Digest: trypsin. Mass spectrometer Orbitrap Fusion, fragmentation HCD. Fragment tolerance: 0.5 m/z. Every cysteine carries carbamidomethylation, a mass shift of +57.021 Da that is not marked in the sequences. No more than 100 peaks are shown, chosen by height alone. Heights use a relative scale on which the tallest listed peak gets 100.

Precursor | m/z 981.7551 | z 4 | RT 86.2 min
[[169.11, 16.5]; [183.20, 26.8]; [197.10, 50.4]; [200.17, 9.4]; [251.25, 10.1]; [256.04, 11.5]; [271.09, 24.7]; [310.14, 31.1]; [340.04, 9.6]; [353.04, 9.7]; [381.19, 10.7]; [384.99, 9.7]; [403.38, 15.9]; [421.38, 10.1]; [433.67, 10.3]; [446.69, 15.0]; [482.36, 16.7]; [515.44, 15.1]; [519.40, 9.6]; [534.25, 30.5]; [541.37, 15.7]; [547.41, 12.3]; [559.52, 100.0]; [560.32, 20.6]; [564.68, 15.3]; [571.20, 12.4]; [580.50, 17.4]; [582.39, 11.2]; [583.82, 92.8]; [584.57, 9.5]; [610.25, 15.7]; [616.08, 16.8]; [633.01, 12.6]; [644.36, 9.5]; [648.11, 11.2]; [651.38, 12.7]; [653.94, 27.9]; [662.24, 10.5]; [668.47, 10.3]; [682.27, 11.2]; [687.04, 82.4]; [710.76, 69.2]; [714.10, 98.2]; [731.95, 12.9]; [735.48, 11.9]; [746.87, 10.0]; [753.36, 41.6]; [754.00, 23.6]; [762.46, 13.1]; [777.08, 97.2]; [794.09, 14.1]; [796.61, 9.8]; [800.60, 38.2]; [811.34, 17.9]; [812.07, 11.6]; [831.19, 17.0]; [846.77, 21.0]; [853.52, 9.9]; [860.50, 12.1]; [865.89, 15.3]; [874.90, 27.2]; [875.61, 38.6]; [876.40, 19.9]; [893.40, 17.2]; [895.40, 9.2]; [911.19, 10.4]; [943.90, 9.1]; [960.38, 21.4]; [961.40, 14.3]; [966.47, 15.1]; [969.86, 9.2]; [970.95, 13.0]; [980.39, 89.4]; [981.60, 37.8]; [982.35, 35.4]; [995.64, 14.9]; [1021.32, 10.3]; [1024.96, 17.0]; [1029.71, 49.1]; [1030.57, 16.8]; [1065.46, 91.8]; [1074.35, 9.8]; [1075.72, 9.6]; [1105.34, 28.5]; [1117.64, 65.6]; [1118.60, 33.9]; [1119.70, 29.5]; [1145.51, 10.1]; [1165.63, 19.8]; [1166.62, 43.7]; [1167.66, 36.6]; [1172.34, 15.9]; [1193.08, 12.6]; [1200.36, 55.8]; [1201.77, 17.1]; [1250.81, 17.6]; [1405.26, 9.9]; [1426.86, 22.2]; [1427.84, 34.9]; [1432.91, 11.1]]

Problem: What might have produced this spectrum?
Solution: LHGCTVHYVVPELDAGPIVAQAAVPVLPGDDADTLSAR
Estimated confidence: very strong, 99%
Runners-up: none found

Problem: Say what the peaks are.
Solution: 251.25 b2 | 403.38 b7^2 | 482.36 y9^2 | 534.25 b9^2 | 547.41 y5 | 559.52 y11^2 | 583.82 b10^2 | 644.36 y6-18 | 662.24 y6 | 668.47 b6 | 687.04 b19^3 | 710.76 b20^3 | 714.10 y14^2 | 753.36 b13^2 or b21^3 | 777.08 b22^3 | 800.60 b23^3 | 874.90 b16^2 | 1029.71 b19^2 | 1065.46 b20^2 | 1117.64 y11 | 1118.60 y11 isotope | 1166.62 b10 | 1167.66 b10 isotope | 1200.36 b23^2 | 1426.86 y14

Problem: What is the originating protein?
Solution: Phosphoribosylglycinamide formyltransferase (purN, A0AAX3WKT7), residues 138 to 175.

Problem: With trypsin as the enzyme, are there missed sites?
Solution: None present.